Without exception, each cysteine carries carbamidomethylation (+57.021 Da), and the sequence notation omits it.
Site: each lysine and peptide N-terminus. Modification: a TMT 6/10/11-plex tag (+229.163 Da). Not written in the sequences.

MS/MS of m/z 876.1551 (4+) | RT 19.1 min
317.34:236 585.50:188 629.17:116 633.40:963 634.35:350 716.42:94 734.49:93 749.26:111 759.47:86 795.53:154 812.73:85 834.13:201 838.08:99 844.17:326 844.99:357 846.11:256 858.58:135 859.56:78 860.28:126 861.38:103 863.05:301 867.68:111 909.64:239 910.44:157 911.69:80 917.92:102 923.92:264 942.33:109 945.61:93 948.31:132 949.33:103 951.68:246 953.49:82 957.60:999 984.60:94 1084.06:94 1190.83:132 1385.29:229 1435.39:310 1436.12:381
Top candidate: HSSNSSSGPVSSSSATQSSSSDVDSDATPCK
Estimated confidence: probable
Close rivals: nothing close
Calculated mass: 3500.5851 Da; Mass error: +1.8 ppm; Share of listed intensity explained: 44%; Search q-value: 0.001; Observed mass: 3500.591 Da
Interpreted peaks:
y3^2: 317.34
b10^2: 585.50
b11^2: 629.17
y3: 633.40
y3 13C: 634.35
y4: 734.49
b14^2: 759.47
b17^2: 909.64
y16^2: 957.60
b23^2: 1190.83
b28^2: 1435.39

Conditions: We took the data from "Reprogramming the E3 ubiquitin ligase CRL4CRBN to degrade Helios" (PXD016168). The material is from Homo sapiens. Sample conditions: run type: fraction series; strain: Jurkat; material: cells; health: T-cell acute lymphoblastic leukemia cell line; time: 4 hours; tmt channels: vehicle (DMSO) x3, ALV1 1 µM, ALV2 1 µM; fraction: 6. For digestion, trypsin was used. Spectra were acquired by CID fragmentation; the instrument was Orbitrap Fusion Lumos. Fragment tolerance: 0.5 m/z.